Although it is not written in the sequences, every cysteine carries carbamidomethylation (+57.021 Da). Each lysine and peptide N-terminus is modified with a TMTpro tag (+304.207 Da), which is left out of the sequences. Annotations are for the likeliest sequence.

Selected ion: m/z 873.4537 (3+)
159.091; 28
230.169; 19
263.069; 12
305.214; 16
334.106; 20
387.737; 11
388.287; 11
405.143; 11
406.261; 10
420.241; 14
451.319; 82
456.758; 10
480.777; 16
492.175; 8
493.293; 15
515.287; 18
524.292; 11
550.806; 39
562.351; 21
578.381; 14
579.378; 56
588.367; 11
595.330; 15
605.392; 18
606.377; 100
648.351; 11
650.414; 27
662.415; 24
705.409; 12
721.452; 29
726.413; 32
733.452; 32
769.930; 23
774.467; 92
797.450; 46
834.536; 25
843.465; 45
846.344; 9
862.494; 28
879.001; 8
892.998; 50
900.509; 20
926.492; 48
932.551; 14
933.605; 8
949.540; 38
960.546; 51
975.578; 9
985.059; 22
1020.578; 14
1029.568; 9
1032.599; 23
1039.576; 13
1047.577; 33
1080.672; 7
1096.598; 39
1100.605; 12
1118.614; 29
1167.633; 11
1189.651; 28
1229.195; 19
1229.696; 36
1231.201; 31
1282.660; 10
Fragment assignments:
606.38 → b3
774.47 → b5
451.32 → y1
579.38 → y2
960.55 → b6
926.49 → y5
797.45 → y4
1096.60 → y7
1047.58 → b7
733.45 → y4-CH4SO
726.41 → y3
1118.61 → b8
159.09 → imm(W)
1189.65 → b9
862.49 → y5-CH4SO
662.42 → y3-CH4SO
1032.60 → y7-CH4SO
562.35 → y2-NH3
334.11 → int. AM[Oxidation]D
305.21 → cleaved tag
493.29 → b2
932.55 → a6
578.38 → a3
1039.58 → y6
1100.61 → b8-H2O
263.07 → int. M[Oxidation]D
588.37 → b3-H2O
1167.63 → y8
405.14 → int. AAM[Oxidation]D
1282.66 → y9
406.26 → b1
1029.57 → b7-H2O
975.58 → y6-CH4SO
Peptide matches:
1. TSLPAWSAAM[Oxidation]DAGLEAM[Oxidation]QK (99%)
Modifications: oxidation on M10 and oxidation on M17
Elemental formula: C101[13C]14H186N24[15N]4O36S2
Theoretical neutral mass: 2617.3377 Da
Bonds covered: 17 of 18
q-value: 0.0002
Observed mass: 2617.339 Da

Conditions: The sample derives from Homo sapiens. Sample conditions: strain: GSC456; material: glioblastoma stem cells; health: glioblastoma; fraction: 04. Proteins were subjected to digestion with trypsin. Instrument and fragmentation method: Orbitrap Fusion Lumos, HCD.